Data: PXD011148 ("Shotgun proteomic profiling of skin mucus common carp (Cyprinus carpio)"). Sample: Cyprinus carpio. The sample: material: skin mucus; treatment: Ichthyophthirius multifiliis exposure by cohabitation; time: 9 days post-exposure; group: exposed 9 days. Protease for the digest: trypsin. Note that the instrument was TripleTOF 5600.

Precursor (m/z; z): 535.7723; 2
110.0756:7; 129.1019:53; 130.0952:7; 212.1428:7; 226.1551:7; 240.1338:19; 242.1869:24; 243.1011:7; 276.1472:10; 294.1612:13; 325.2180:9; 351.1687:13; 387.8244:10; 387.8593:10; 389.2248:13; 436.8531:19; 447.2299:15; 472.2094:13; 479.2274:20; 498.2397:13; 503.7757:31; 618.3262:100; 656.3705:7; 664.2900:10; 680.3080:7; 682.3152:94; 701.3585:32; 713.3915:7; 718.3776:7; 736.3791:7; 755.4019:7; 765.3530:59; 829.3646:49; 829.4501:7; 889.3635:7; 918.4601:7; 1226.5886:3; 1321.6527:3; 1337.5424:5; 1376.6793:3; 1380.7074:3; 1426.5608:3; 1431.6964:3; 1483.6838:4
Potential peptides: {"IKM[Oxidation]PSFGM[Oxidation]K": 0.50, "LKM[Oxidation]PSFGM[Oxidation]K": 0.50}
Leucine and isoleucine cannot be told apart here.
Precursor neutral mass: 1069.530 Da
Peak identities, taking the likeliest candidate: y6-CH4SO = 618.3262; y6 = 682.3152; y1-H2O = 129.1019; y7 = 829.3646; p-CH4SO^2+ = 503.7757; b2 = 242.1869; y8^2+ = 479.2274; y8-CH4SO^2+ = 447.2299; y3 = 351.1687; b3 = 389.2248; y4 = 498.2397